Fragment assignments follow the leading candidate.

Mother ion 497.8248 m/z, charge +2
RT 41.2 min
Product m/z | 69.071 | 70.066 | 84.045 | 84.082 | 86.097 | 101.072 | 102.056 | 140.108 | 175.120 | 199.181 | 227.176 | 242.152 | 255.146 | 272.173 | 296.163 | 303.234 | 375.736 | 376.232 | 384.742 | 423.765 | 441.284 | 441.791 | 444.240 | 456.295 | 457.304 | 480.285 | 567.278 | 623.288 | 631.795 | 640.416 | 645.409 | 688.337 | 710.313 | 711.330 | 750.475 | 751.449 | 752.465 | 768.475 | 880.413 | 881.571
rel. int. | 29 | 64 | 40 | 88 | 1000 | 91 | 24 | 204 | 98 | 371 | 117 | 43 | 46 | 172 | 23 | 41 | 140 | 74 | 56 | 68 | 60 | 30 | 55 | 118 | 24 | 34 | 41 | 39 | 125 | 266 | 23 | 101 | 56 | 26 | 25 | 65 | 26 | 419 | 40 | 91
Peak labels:
- 70.066: P immonium
- 84.045: Q-NH3 immonium
- 86.097: L/I immonium
- 101.072: Q immonium
- 175.120: y1
- 199.181: a2
- 227.176: b2
- 242.152: internal-LQ
- 255.146: y2-NH3
- 272.173: y2
- 376.232: y5-NH3++
- 384.742: y5++
- 441.284: y6++
- 456.295: y3
- 640.416: y4
- 751.449: y5-NH3
- 768.475: y5
Call: ILQK(prop)K(prop)PR
Certainty: 0.90
Share of listed intensity explained: 70%
Cleavages seen: 6 of 6
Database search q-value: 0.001
Neutral mass: 993.635 Da

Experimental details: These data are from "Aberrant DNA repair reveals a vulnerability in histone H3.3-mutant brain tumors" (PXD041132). This one is from Homo sapiens. Conditions of this sample: strain: U2OS; material: cells (histone gel bands from total extract). Protein digestion was performed with trypsin. Note that the data were acquired on Q Exactive HF with HCD fragmentation.